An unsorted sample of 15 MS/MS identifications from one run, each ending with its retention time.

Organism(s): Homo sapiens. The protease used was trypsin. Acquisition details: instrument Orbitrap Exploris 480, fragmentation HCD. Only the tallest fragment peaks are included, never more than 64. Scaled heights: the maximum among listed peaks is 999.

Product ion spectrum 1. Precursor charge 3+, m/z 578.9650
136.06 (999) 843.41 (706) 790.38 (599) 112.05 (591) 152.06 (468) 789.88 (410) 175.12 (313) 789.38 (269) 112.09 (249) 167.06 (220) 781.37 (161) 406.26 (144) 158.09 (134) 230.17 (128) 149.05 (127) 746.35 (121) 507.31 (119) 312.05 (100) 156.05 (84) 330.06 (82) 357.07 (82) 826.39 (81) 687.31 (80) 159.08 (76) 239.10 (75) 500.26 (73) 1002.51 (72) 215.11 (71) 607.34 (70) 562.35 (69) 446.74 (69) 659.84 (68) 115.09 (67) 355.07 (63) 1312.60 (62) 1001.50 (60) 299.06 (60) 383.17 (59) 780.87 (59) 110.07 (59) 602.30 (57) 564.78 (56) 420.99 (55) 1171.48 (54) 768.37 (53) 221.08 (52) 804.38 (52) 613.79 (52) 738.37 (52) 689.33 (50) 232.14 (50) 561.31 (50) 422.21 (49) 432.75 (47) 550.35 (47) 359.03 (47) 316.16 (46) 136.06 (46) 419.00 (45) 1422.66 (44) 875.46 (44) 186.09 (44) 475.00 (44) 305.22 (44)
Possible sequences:
1) (+304.21)-TSNERPGSGQGQGR (prob. 0.99)
Annotation: 843.41: y9; 175.12: y1; 112.09: immonium R-17; 406.26: b1; 158.09: y1-17; 746.35: y8; 826.39: y9-17; 500.26: y10^2; 215.11: y2-17; 607.34: b3; 446.74: b5^2; 659.84: b10^2; 1312.60: y13-17; 602.30: y6; 564.78: y11^2; 689.33: y7; 232.14: y2; 422.21: y9^2; 875.46: b5-17; 305.22: tag ion
RT (min): 30.2

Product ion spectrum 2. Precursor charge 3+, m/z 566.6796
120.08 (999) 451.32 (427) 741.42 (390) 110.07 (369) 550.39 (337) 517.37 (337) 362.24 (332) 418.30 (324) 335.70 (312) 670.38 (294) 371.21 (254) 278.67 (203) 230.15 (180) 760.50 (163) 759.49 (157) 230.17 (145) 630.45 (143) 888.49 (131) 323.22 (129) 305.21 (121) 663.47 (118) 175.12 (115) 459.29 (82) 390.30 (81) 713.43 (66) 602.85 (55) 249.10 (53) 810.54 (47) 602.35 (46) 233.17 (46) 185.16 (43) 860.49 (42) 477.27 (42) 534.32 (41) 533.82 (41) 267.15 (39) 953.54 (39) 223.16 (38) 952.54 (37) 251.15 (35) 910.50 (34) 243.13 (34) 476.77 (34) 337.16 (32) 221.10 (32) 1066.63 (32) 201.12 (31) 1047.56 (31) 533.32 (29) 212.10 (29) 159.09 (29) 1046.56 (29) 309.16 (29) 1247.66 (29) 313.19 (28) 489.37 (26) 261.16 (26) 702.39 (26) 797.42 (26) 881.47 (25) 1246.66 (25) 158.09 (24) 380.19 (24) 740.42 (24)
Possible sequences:
1) (+304.21)-GPPNAFFLVK(+304.21) (prob. 0.99)
Annotation: 120.08: immonium F; 451.32: y1; 741.42: b5; 550.39: y2; 362.24: b1; 670.38: b4; 888.49: b6; 305.21: tag ion; 663.47: y3; 459.29: b2; 713.43: a5; 810.54: y4; 233.17: int. FL-28; 860.49: a6; 212.10: int. PN; 309.16: int. PPN; 261.16: int. FL; 380.19: int. PPNA
RT (min): 115.9

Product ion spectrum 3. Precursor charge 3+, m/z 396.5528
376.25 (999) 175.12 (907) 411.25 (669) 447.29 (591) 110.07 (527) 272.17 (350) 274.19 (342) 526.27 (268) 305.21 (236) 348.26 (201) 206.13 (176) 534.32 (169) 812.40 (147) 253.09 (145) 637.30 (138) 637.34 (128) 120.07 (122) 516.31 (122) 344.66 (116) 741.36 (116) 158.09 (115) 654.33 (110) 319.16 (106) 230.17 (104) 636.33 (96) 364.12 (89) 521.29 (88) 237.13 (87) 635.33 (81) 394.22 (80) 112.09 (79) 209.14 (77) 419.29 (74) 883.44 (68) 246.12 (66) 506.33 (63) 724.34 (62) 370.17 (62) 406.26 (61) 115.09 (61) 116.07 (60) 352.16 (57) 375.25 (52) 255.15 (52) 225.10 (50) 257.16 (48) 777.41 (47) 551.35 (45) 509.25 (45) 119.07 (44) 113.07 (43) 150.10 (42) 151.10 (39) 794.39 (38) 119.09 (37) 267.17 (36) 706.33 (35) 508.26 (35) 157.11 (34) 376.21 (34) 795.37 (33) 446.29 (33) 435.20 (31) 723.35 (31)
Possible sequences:
1) (+304.21)-AASQDHVR (prob. 0.99)
Annotation: 376.25: b1; 175.12: y1; 411.25: y3; 447.29: b2; 110.07: immonium H; 274.19: y2; 526.27: y4; 305.21: tag ion; 348.26: a1; 206.13: y3^2; 534.32: b3; 812.40: y7; 253.09: int. DH; 637.30: y5-17; 516.31: b3-18; 741.36: y6; 158.09: y1-17; 654.33: y5; 319.16: y5-17^2; 636.33: y5-18; 237.13: int. HV; 394.22: y3-17; 112.09: immonium R-17; 209.14: int. HV-28; 419.29: a2; 506.33: a3; 724.34: y6-17; 352.16: int. DHV; 225.10: int. DH-28; 257.16: y2-17; 777.41: b5; 509.25: y4-17; 794.39: y7-18; 508.26: y4-18; 157.11: y1-18; 795.37: y7-17; 723.35: y6-18
RT (min): 31.7

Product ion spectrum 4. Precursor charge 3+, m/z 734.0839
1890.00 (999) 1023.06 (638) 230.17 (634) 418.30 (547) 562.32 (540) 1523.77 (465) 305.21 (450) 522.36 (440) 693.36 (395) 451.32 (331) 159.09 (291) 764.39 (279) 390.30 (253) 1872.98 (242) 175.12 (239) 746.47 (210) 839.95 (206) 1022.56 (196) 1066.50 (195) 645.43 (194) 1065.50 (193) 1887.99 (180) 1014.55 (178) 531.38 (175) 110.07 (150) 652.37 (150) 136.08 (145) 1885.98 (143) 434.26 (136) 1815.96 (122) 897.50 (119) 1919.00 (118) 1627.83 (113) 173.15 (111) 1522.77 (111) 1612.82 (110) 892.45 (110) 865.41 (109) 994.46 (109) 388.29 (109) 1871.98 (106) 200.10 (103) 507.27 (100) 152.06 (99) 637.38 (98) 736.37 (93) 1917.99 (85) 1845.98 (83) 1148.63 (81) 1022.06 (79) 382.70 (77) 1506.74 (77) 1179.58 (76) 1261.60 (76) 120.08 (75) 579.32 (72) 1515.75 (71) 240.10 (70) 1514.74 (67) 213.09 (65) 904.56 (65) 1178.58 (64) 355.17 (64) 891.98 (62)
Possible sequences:
1) (+304.21)-LLNTWTNRYPDAK(+304.21) (prob. 0.99)
Annotation: 418.30: b1; 305.21: tag ion; 522.36: y2; 451.32: y1; 159.09: immonium W; 390.30: a1; 746.47: b4; 839.95: b11^2; 645.43: b3; 531.38: b2; 652.37: b8^2; 136.08: immonium Y; 897.50: y5; 637.38: y3; 891.98: y12^2
Looks chimeric with: (+304.21)-EQMAQQLAEETQGFQR [z=3] - 175.12: y1; 507.27: y4; 562.32: b2; 693.36: b3; 736.37: y6; 764.39: b4; 865.41: y7; 892.45: b5; 994.46: y8; 1065.50: y9; 1178.58: y10
RT (min): 96.8

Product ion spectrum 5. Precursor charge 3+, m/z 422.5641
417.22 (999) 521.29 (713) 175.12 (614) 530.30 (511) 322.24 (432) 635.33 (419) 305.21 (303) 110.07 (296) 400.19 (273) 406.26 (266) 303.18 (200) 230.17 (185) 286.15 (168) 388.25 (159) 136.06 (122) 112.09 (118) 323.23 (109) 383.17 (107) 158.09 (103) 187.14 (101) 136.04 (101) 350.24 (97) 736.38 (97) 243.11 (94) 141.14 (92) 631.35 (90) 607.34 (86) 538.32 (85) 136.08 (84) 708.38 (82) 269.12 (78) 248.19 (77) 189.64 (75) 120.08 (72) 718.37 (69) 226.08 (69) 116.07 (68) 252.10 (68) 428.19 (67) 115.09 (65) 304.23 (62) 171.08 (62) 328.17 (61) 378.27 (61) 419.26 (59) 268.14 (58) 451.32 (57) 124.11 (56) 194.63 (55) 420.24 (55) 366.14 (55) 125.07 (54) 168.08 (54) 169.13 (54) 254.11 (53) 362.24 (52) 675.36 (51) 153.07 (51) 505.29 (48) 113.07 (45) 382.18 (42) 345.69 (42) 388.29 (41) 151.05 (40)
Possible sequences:
1) (+304.21)-TDNTLNQR (prob. 0.99)
Annotation: 417.22: y3; 521.29: b2; 175.12: y1; 530.30: y4; 635.33: b3; 305.21: tag ion; 400.19: y3-17; 406.26: b1; 303.18: y2; 286.15: y2-17; 112.09: immonium R-17; 158.09: y1-17; 736.38: b4; 243.11: int. NQ; 631.35: y5; 607.34: a3; 708.38: a4; 718.37: b4-18; 378.27: a1
RT (min): 45.3

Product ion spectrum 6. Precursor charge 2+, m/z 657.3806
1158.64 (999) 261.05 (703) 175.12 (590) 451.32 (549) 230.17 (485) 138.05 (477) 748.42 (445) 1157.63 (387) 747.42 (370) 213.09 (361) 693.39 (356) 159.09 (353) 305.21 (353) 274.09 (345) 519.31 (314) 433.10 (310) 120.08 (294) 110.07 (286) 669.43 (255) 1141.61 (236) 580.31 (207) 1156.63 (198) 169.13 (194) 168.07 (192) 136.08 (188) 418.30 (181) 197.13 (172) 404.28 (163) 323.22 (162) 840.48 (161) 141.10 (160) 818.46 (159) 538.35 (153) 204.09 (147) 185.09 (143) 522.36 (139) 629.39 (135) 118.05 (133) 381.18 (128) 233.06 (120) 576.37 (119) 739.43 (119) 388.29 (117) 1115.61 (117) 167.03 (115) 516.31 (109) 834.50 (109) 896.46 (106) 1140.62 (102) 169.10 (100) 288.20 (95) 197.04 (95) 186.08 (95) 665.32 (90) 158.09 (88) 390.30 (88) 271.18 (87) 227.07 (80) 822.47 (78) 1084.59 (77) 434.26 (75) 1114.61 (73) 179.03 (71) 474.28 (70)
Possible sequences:
1) (+304.21)-LGTYTWIR (prob. 0.99)
Annotation: 175.12: y1; 159.09: immonium W; 305.21: tag ion; 136.08: immonium Y; 418.30: b1; 840.48: b5; 576.37: b3; 739.43: b4; 896.46: y7; 288.20: y2; 158.09: y1-17; 390.30: a1; 271.18: y2-17; 822.47: b5-18; 474.28: y3
RT (min): 100.5

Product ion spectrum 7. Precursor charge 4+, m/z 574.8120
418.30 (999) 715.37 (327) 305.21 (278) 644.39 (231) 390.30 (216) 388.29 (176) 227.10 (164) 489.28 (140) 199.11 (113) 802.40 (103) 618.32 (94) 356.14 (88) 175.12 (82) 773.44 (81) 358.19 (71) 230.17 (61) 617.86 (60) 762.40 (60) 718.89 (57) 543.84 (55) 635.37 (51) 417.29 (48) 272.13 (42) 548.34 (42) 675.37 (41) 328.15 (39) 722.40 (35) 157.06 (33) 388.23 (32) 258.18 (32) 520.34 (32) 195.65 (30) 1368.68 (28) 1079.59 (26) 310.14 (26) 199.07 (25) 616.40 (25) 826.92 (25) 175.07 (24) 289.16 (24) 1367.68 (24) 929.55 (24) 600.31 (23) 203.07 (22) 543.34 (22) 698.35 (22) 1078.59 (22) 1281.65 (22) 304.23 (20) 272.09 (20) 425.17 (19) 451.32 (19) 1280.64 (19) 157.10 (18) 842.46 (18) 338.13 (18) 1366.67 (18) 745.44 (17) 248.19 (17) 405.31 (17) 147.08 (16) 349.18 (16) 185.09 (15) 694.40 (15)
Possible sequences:
1) (+304.21)-IPEESSDK(+304.21)SPETVNR (prob. 0.99)
Annotation: 418.30: b1; 715.37: y6; 305.21: tag ion; 644.39: b3; 390.30: a1; 227.10: int. PE; 489.28: y4; 199.11: int. PE-28; 802.40: y7; 618.32: y5; 356.14: int. PEE; 175.12: y1; 773.44: b4; 358.19: y6^2; 617.86: y8^2; 762.40: y11^2; 718.89: y10^2; 635.37: int. SDK(+304.21); 272.13: y2-17; 548.34: int. DK(+304.21); 675.37: y9^2; 328.15: int. PET; 722.40: int. SSDK(+304.21); 157.06: int. SS-18; 388.23: y3; 520.34: int. K(+304.21)S; 310.14: int. PET-18; 616.40: a3; 826.92: y12^2; 175.07: int. SS; 289.16: y2; 600.31: y5-18; 203.07: int. SD; 698.35: y6-17; 157.10: int. SP-28; 842.46: b5-18; 338.13: int. PEE-18; 745.44: a4; 147.08: int. SS-28; 349.18: y6-18^2; 185.09: int. SP
RT (min): 68.9

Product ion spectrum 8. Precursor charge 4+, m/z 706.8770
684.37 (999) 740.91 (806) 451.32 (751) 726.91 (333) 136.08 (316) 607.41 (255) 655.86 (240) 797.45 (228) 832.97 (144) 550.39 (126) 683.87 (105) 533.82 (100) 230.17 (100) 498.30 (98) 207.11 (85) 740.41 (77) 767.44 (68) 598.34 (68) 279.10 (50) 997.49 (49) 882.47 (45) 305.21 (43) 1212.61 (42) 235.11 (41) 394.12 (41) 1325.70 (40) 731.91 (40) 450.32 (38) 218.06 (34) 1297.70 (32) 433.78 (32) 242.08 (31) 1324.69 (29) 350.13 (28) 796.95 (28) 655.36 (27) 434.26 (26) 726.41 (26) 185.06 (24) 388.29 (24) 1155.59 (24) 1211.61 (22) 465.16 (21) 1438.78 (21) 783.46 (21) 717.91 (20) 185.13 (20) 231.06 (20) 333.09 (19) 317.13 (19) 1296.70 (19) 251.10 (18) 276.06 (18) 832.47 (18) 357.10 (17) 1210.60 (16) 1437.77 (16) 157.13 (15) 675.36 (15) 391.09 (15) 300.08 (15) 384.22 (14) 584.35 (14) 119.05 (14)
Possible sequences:
1) (+304.21)-EK(+304.21)EAEDGIIAYDDC(+57.02)GVK(+304.21) (prob. 0.99)
Annotation: 684.37: b7^2; 740.91: b8^2; 451.32: y1; 136.08: immonium Y; 607.41: y3; 655.86: b6^2; 797.45: b9^2; 832.97: b10^2; 550.39: y2; 533.82: b4^2; 498.30: b3^2; 207.11: int. AY-28; 767.44: y4; 598.34: b5^2; 279.10: int. YD; 997.49: y6; 882.47: y5; 305.21: tag ion; 235.11: int. AY; 394.12: int. YDD; 731.91: b8-18^2; 218.06: int. C(+57.02)G; 433.78: b2^2; 350.13: int. AYD; 434.26: b1; 465.16: int. AYDD; 185.13: int. IA; 231.06: int. DD; 333.09: int. DC(+57.02)G; 317.13: int. C(+57.02)GV; 251.10: int. YD-28; 276.06: int. DC(+57.02); 157.13: int. IA-28; 675.36: b7-18^2; 391.09: int. DDC(+57.02); 384.22: y4^2
RT (min): 88.3

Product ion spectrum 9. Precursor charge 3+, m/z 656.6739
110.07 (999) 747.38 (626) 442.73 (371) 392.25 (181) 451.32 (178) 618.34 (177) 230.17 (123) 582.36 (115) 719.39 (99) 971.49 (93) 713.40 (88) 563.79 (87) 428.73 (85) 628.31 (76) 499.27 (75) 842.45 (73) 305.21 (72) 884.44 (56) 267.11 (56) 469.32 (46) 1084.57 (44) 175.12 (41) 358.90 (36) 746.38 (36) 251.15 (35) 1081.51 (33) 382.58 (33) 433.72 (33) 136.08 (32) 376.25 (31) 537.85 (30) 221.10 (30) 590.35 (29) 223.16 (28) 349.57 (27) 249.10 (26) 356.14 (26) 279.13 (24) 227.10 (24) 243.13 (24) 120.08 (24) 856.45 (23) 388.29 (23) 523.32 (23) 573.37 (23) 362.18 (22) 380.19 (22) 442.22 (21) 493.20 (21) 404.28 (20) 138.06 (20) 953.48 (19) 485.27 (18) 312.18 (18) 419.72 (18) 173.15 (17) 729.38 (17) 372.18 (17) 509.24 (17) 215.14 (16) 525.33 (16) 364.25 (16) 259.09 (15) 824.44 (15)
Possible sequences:
1) (+304.21)-SPEEHLEEMMK(+304.21) (prob. 0.99)
Annotation: 110.07: immonium H; 747.38: b4; 442.73: b5^2; 392.25: b1; 451.32: y1; 618.34: b3; 582.36: y2; 719.39: a4; 971.49: y5; 713.40: y3; 563.79: b7^2; 628.31: b8^2; 499.27: b6^2; 842.45: y4; 305.21: tag ion; 884.44: b5; 267.11: int. EH; 1084.57: y6; 251.15: int. HL; 433.72: b5-18^2; 590.35: a3; 223.16: int. HL-28; 249.10: int. EH-18; 356.14: int. PEE; 227.10: int. PE; 243.13: int. LE; 856.45: a5; 362.18: int. EHL-18; 380.19: int. EHL; 493.20: int. PEEH; 953.48: y5-18; 729.38: b4-18; 372.18: int. LEE; 509.24: int. EEHL; 215.14: int. LE-28; 364.25: a1; 259.09: int. EE; 824.44: y4-18
RT (min): 89.2

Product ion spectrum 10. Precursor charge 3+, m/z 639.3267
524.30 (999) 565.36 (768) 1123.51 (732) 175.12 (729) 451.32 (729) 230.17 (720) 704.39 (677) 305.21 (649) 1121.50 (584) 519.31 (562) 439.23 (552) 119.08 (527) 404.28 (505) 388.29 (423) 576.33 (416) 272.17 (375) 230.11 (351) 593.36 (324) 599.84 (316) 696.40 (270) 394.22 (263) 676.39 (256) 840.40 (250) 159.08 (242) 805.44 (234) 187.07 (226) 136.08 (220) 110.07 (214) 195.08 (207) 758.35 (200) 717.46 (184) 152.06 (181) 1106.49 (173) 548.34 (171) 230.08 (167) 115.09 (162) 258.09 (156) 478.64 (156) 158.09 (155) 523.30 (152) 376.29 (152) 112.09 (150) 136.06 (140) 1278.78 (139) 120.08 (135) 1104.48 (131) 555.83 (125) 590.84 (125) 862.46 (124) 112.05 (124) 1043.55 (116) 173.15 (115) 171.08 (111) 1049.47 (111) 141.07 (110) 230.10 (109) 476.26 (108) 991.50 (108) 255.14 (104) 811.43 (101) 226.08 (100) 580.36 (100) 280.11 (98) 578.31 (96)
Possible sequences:
1) (+304.21)-VDGQTGENDMNK(+304.21) (prob. 0.99)
Annotation: 565.36: y2; 451.32: y1; 704.39: b4; 305.21: tag ion; 519.31: b2; 404.28: b1; 576.33: b3; 696.40: y3; 676.39: a4; 805.44: b5; 548.34: a3; 376.29: a1; 862.46: b6; 991.50: b7; 811.43: y4
Looks chimeric with: (+304.21)-SEGFDTYR [z=2] - 175.12: y1; 439.23: y3; 578.31: b3; 758.35: y6; 840.40: b5
RT (min): 64.3

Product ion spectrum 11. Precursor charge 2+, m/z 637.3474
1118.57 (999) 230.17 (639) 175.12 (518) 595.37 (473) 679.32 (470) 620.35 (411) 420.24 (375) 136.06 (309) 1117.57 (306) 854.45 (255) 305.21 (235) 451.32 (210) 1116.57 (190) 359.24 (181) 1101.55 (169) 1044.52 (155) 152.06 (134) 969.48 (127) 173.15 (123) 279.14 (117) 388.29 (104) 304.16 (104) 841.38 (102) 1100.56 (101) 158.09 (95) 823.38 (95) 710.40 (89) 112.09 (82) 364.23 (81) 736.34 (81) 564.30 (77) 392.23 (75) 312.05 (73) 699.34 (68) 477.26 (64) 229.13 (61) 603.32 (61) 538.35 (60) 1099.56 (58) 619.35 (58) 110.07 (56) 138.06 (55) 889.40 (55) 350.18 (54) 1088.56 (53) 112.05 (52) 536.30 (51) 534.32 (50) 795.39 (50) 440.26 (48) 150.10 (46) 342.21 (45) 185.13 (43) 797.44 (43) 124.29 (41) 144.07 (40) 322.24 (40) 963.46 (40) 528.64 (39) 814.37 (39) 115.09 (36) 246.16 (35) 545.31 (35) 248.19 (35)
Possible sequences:
1) (+304.21)-DGSDGSK(+304.21) (prob. 0.99)
Annotation: 595.37: y3; 679.32: b4; 420.24: b1; 854.45: y6; 305.21: tag ion; 451.32: y1; 823.38: b6; 710.40: y4; 736.34: b5; 564.30: b3; 477.26: b2; 538.35: y2; 536.30: a3; 797.44: y5
RT (min): 43.9

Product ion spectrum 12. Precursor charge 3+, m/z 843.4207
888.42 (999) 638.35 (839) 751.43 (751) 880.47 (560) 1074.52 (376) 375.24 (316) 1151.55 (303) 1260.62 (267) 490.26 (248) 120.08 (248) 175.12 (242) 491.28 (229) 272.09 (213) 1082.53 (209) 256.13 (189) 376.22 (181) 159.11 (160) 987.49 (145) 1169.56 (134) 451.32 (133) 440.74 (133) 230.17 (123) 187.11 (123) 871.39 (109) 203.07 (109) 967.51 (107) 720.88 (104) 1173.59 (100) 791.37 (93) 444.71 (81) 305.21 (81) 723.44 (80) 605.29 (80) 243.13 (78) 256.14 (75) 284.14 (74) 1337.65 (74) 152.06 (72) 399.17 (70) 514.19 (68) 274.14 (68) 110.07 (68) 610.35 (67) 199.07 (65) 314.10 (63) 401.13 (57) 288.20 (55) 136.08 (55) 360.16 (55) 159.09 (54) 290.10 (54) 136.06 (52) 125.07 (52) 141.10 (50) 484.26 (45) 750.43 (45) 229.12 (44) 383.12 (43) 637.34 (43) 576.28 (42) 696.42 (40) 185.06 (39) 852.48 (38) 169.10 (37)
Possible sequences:
1) (+304.21)-GEFLESDSVSVSVPWDDSLR (prob. 0.99)
Annotation: 888.42: y7; 638.35: b3; 751.43: b4; 880.47: b5; 1074.52: y9; 375.24: y3; 1151.55: b8-18; 1260.62: y11; 490.26: y4; 120.08: immonium F; 175.12: y1; 491.28: b2; 272.09: int. SDS-18; 1082.53: b7; 256.13: int. SVS-18; 159.11: int. SV-28; 987.49: y8; 1169.56: b8; 187.11: int. SV; 871.39: y7-17; 203.07: int. SD; 967.51: b6; 1173.59: y10; 791.37: y6; 444.71: y7^2; 305.21: tag ion; 723.44: a4; 605.29: y5; 243.13: int. LE; 256.14: int. PW-28; 284.14: int. PW; 1337.65: b10-18; 399.17: int. PWD; 514.19: int. PWDD; 274.14: int. SVS; 610.35: a3; 288.20: y2; 159.09: immonium W; 290.10: int. SDS; 185.06: int. SD-18; 852.48: a5; 169.10: int. SV-18
RT (min): 120.0

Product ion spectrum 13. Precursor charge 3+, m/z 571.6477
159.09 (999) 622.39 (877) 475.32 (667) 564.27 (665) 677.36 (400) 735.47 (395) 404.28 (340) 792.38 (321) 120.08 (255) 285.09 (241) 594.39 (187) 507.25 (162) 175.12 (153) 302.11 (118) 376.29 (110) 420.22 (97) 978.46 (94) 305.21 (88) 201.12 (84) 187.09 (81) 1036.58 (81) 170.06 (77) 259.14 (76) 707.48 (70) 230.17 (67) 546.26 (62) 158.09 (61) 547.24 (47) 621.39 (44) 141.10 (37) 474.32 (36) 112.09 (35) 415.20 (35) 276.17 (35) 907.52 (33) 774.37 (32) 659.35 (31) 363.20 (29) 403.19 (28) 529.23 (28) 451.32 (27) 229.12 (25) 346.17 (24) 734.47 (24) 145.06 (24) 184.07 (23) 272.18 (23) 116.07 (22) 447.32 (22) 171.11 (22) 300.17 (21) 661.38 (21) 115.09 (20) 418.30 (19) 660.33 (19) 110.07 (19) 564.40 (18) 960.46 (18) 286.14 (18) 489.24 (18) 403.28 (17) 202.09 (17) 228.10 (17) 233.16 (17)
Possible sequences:
1) (+304.21)-VAFLWDLGSGSTR (prob. 0.99)
Annotation: 159.09: immonium W; 622.39: b3; 475.32: b2; 564.27: y6; 677.36: y7; 735.47: b4; 404.28: b1; 792.38: y8; 120.08: immonium F; 594.39: a3; 507.25: y5; 175.12: y1; 302.11: int. WD; 376.29: a1; 420.22: y4; 978.46: y9; 305.21: tag ion; 201.12: int. DL-28; 1036.58: b6; 259.14: y2-17; 707.48: a4; 546.26: y6-18; 158.09: y1-17; 547.24: y6-17; 112.09: immonium R-17; 415.20: int. LWD; 276.17: y2; 774.37: y8-18; 659.35: y7-18; 363.20: y3; 403.19: y4-17; 229.12: int. DL; 346.17: y3-17; 145.06: int. GS; 272.18: int. LW-28; 447.32: a2; 171.11: int. LG; 300.17: int. LW; 660.33: y7-17; 960.46: y9-18; 286.14: int. DLG; 489.24: y5-18
RT (min): 125.0

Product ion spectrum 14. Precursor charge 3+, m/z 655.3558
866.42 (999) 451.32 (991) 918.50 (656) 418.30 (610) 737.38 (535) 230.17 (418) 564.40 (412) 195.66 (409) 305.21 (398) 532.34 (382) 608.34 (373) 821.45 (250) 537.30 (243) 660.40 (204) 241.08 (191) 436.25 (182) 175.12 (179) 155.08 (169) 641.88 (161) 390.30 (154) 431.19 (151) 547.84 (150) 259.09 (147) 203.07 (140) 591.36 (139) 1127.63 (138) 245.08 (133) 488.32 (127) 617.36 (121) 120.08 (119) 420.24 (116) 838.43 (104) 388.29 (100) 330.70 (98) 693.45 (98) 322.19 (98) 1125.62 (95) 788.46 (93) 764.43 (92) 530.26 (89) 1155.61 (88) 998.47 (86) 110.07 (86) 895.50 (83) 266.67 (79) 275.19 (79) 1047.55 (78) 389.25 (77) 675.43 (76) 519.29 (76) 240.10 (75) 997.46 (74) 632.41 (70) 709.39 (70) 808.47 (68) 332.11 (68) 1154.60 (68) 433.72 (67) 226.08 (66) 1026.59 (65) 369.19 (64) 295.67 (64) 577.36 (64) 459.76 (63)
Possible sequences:
1) (+304.21)-INQQEEPGFEVITR (prob. 0.90)
Annotation: 918.50: y8; 418.30: b1; 305.21: tag ion; 532.34: b2; 821.45: y7; 660.40: b3; 175.12: y1; 390.30: a1; 431.19: int. EPGF; 488.32: y4; 617.36: y5; 120.08: immonium F; 788.46: b4; 764.43: y6; 530.26: int. PGFEV; 1047.55: y9; 389.25: y3; 632.41: a3; 459.76: y8^2
Looks chimeric with: (+304.21)-MTAEEMASDELK(+304.21) [z=3] - 451.32: y1; 537.30: b2; 564.40: y2; 608.34: b3; 693.45: y3; 737.38: b4; 808.47: y4; 866.42: b5; 895.50: y5; 997.46: b6
RT (min): 92.1

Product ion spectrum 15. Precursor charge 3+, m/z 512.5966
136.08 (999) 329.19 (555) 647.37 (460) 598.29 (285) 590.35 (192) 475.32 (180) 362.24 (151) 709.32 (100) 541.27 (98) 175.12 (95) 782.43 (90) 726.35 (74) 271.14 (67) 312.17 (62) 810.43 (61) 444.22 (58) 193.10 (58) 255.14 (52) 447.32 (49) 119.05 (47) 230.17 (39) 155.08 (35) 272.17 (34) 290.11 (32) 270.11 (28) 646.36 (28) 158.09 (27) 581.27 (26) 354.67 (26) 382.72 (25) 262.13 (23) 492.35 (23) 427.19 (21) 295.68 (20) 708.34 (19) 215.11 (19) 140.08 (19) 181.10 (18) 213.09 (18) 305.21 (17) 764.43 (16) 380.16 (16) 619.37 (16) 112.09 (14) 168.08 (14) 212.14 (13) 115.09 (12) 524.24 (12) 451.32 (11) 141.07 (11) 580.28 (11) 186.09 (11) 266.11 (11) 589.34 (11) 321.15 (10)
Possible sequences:
1) (+304.21)-GLDGYQGPDGPR (prob. 0.99)
Annotation: 136.08: immonium Y; 329.19: y3; 647.37: b4; 598.29: y6; 590.35: b3; 475.32: b2; 362.24: b1; 709.32: y7-17; 541.27: y5; 175.12: y1; 782.43: a5; 726.35: y7; 271.14: y5^2; 312.17: y3-17; 810.43: b5; 444.22: y4; 255.14: y2-17; 447.32: a2; 155.08: int. GP; 272.17: y2; 270.11: int. GPD; 158.09: y1-17; 581.27: y6-17; 354.67: y7-18^2; 262.13: y5-18^2; 427.19: y4-17; 708.34: y7-18; 213.09: int. PD; 305.21: tag ion; 619.37: a4; 112.09: immonium R-17; 524.24: y5-17; 580.28: y6-18; 186.09: int. QG
RT (min): 68.5